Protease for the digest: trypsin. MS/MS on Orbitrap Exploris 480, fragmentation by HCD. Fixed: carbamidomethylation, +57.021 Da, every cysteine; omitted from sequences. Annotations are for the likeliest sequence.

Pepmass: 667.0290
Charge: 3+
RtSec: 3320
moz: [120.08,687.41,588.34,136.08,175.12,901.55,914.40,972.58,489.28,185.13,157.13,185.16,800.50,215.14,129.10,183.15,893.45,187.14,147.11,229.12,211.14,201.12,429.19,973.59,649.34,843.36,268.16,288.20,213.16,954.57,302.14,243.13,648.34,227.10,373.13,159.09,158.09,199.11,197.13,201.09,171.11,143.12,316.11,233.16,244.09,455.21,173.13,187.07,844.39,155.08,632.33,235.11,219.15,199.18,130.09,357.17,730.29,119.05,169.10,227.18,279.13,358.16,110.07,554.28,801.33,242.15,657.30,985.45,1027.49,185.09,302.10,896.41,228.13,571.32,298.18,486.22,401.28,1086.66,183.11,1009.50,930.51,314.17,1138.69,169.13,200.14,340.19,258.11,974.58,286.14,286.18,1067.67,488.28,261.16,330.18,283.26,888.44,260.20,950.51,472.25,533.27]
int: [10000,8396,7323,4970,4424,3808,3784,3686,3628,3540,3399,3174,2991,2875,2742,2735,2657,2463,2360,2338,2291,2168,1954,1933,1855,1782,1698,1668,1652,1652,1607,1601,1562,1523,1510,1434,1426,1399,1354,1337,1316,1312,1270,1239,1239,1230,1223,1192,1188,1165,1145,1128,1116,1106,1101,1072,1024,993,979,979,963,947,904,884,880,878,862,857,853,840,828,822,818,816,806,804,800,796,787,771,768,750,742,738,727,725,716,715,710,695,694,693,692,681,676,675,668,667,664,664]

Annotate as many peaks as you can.
y1 +R at 175.12 | y2 +I at 288.20 | y4 +NS at 489.28 | y5 +V at 588.34 | y6 +V at 687.41 | y7 +L at 800.50 | y8 +T at 901.55 | y9 +A at 972.58 | b2 +IA at 185.13 | b3 +E at 314.17 | b4 +D at 429.19 | b6 +ID at 657.30 | b8 +GE at 843.36 | b9 +A at 914.40 | b10 +L at 1027.49 | y1-17 at 158.09 | y4-17 at 472.25 | y5-17 at 571.32 | y9-18 at 954.57 | y10-18 at 1067.67 | y11-18 at 1138.69 | b9-18 at 896.41 | a2 at 157.13 | a3 at 286.18 | internal GEA at 258.11 | internal IDG at 286.14 | internal DGE at 302.10 | internal AED at 316.11 | internal EDI at 358.16 | internal DGEA at 373.13

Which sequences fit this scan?
IAEDIDGEALATLVVNSIR
How sure: firm
Not ruled out: none

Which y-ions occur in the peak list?
y1, y2, y4, y5, y6, y7, y8 and y9.

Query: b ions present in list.
b2, b3, b4, b6, b8, b9 and b10.